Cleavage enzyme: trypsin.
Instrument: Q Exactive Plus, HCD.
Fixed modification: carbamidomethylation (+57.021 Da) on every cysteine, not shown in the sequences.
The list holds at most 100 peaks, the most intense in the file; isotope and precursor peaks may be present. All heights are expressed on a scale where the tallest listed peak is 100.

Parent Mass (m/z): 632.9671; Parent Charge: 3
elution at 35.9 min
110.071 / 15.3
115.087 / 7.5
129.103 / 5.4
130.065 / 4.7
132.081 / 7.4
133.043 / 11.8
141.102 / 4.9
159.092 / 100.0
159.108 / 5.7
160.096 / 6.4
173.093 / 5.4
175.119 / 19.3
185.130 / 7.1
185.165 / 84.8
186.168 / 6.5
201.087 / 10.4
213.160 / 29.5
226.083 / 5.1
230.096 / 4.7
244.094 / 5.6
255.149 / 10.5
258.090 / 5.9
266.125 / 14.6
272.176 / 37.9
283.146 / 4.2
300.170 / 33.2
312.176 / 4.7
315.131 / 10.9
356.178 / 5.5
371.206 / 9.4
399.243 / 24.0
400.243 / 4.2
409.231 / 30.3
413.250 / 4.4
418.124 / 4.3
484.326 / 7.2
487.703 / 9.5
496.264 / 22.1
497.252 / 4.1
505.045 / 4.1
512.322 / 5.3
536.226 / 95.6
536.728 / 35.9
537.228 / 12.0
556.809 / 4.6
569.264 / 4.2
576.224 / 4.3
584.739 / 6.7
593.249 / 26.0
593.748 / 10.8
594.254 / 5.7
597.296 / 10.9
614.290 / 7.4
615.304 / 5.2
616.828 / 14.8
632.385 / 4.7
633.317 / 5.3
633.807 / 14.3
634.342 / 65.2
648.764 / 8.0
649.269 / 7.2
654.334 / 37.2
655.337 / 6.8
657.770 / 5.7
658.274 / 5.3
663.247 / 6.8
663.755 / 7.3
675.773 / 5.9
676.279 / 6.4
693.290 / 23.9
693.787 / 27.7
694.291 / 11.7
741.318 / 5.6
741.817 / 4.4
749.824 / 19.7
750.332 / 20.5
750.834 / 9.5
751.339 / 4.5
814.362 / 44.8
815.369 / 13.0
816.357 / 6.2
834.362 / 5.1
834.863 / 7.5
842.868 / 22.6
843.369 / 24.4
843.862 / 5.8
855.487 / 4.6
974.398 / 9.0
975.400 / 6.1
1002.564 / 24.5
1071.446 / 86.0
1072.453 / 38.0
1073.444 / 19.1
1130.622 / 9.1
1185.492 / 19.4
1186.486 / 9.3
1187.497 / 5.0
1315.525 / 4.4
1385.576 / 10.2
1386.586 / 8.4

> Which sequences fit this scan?
VLWLAENPCCGTSPHR [99%]

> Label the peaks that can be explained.
Imm-H = 110.071; Imm-C(cam) = 133.043; Imm-W = 159.092; Imm-W isotope = 160.096; int AE-CO = 173.093; y1 = 175.119; int LA = 185.130; a2 = 185.165; a2 isotope = 186.168; int AE = 201.087; b2 = 213.160; int EN-H2O = 226.083; int PC-CO = 230.096; int EN = 244.094; int PC = 258.090; int LW-CO = 272.176; int LW = 300.170; y2 = 312.176; int AEN = 315.131; int WLA = 371.206; b3 = 399.243; b3 isotope = 400.243; y3 = 409.231; int PCC = 418.124; a4 = 484.326; y8++ = 487.703; y4 = 496.264; b4 = 512.322; y9++ = 536.226; y9++ isotope = 536.728; y9++ 2nd isotope = 537.228; y10-NH3++ = 584.739; y10++ = 593.249; y10++ isotope = 593.748; y10++ 2nd isotope = 594.254; y11-H2O++ = 648.764; y11-H2O++ isotope = 649.269; y6 = 654.334; y6 isotope = 655.337; y11++ = 657.770; y11++ isotope = 658.274; y12++ = 693.290; y12++ isotope = 693.787; y12++ 2nd isotope = 694.291; y13-NH3++ = 741.318; y13-NH3++ isotope = 741.817; y13++ = 749.824; y13++ isotope = 750.332; y13++ 2nd isotope = 750.834; y13++ 3rd isotope = 751.339; y7 = 814.362; y7 isotope = 815.369; y14-NH3++ = 834.362; y14-NH3++ isotope = 834.863; y14++ = 842.868; y14++ isotope = 843.369; y8 = 974.398; y8 isotope = 975.400; y9 = 1071.446; y9 isotope = 1072.453; y10 = 1185.492; y10 isotope = 1186.486; y10 2nd isotope = 1187.497; y12 = 1385.576; y12 isotope = 1386.586